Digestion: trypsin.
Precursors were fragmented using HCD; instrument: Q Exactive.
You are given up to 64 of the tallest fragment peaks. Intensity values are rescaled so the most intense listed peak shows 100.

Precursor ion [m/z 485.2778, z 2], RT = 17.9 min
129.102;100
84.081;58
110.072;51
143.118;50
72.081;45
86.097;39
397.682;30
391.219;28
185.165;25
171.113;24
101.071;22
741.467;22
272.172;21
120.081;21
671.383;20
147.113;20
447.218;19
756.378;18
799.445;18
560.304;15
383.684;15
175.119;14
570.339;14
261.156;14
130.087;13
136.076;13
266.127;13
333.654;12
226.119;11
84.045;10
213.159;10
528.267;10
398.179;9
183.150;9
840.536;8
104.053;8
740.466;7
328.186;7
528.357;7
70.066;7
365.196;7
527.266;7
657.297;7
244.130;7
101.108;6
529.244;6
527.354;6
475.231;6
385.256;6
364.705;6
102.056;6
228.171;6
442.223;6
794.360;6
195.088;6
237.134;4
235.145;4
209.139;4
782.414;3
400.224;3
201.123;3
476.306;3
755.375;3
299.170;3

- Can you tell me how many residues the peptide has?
  The peptide is 9 residues long.

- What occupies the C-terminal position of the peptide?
  Arginine [R].

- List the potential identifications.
  AVQTGQLPR
Reliability: confident, 99%
Alternative assignments: -

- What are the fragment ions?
  143.118 → a_2
72.081 → immonium V
86.097 → immonium L/I
391.219 → y_7-18^2+
171.113 → b_2
101.071 → immonium Q
272.172 → y_2
671.383 → y_6
799.445 → y_7
175.119 → y_1
570.339 → y_5
84.045 → immonium Q-17
70.066 → immonium P
385.256 → y_3
782.414 → y_7-17
400.224 → b_4
299.170 → b_3

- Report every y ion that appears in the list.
  y1, y2, y3, y5, y6 and y7.

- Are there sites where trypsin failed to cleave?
  None.

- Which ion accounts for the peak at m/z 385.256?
  The peak at m/z 385.256 comes from y_3, that is, the last 3 residues (LPR), charge 1+.